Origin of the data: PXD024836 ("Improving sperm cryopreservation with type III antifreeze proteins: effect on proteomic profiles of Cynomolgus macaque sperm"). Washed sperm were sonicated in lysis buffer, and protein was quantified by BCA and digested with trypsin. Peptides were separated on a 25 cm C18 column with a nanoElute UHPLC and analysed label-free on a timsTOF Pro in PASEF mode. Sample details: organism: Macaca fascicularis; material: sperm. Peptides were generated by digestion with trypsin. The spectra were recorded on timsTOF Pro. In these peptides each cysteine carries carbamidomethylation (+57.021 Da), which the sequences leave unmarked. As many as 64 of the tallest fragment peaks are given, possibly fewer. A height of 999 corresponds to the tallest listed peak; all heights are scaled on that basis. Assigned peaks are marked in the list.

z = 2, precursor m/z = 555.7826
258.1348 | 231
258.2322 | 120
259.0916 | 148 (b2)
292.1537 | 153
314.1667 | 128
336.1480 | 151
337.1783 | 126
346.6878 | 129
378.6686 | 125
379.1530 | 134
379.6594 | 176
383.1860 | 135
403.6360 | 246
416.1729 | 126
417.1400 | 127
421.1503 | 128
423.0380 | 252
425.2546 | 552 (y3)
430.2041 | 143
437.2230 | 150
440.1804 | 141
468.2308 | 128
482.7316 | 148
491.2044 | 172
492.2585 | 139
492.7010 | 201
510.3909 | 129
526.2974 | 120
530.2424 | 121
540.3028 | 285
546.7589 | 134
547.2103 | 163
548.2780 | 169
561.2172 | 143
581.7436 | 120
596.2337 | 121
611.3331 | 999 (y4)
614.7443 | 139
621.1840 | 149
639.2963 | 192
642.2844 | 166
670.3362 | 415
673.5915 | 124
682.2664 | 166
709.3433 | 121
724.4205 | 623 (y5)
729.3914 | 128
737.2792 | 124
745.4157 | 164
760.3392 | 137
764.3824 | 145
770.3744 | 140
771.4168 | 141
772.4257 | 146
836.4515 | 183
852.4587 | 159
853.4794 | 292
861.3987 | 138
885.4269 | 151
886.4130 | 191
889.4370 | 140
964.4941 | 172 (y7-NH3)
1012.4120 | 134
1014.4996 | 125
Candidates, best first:
- EEQIWHIR (probable)
PTMs: none; Calculated monoisotopic mass: 1109.5618 Da; Bond coverage: 4 of 7; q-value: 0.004; Residues the ladder does not order: H6-R8